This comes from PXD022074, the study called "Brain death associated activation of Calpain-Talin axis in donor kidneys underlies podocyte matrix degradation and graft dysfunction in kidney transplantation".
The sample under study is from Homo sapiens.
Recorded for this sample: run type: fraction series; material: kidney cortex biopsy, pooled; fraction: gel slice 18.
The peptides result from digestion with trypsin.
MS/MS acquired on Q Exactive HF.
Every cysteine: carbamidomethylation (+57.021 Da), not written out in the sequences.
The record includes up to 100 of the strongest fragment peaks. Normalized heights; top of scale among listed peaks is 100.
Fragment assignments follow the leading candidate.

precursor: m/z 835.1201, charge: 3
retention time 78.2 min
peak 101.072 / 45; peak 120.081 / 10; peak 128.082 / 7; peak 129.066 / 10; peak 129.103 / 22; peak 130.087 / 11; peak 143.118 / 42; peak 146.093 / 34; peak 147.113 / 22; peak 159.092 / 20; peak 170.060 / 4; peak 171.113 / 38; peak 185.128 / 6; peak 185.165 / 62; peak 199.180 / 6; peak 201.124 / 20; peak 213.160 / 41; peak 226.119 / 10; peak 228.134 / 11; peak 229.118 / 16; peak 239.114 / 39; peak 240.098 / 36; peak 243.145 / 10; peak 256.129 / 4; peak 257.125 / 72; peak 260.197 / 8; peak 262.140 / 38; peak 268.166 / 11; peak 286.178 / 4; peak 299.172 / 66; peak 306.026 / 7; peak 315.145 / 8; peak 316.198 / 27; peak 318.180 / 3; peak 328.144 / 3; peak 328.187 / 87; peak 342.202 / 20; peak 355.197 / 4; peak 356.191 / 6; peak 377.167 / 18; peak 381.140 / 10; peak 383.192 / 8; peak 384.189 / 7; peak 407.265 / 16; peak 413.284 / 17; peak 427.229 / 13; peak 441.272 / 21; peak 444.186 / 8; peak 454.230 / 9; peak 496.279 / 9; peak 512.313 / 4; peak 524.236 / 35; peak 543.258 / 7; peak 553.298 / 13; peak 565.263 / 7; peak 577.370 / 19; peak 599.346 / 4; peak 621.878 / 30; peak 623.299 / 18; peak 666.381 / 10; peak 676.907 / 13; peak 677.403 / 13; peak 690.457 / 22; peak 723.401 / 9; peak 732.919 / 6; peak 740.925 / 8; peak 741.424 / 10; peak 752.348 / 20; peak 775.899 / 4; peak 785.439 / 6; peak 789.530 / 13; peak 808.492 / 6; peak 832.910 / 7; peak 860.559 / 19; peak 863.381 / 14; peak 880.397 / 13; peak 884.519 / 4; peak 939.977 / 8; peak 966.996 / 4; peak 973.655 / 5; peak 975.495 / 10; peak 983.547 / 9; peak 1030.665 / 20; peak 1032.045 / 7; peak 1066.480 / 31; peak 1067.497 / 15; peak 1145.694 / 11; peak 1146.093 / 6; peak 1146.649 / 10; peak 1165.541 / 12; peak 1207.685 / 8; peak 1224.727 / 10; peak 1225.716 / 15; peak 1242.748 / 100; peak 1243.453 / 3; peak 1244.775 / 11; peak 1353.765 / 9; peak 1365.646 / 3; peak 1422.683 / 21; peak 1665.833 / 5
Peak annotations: y1 (147.113), y2 (262.140), y3 (377.167), y4 (524.236), y5 (623.299), y6 (752.348), y7 (880.397), y8 (1066.480), y9 (1165.541), y11 (1365.646), y12 (1422.683), y13++ (775.899), y14++ (832.910), y16++ (939.977), y17++ (975.495), y18++ (1032.045), y20++ (1146.093), b2 (213.160), b3 (328.187), b4 (441.272), b12 (1225.716), y1-H2O (129.103), y1-NH3 (130.087), y7-NH3 (863.381), y17-NH3++ (966.996), b12-H2O (1207.685), a2 (185.165), internal-IAT-H2O (268.166), internal-IAT (286.178), internal-LDI (342.202), internal-WQE (444.186), internal-VWQE (543.258), imm(Q) (101.072), imm(F) (120.081), imm(W) (159.092)
Best hit: VLDIIATINKGSIVWQEVFDDK
Certainty: near certain
Competing matches: none close
Modifications: none
Molecular formula: C115H183N27O35
Calculated mass: 2502.3370 Da
Share of listed intensity explained: 40%
Cleavages seen: 19 of 21
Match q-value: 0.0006
Organism: Homo sapiens
Observed mass: 2502.338 Da
Residues whose order the peaks leave open: V1-L2, T7-I8
Likely also present: AVQQPDGLAVLGIFLK, 2+, precursor 834.99. Ions: b2 (171.113), y2 (260.197), b3 (299.172), y3 (407.265), b4 (427.229), y5 (577.370), y6 (690.457), y8 (860.559), y10 (1030.665), y11 (1145.694), y12 (1242.748)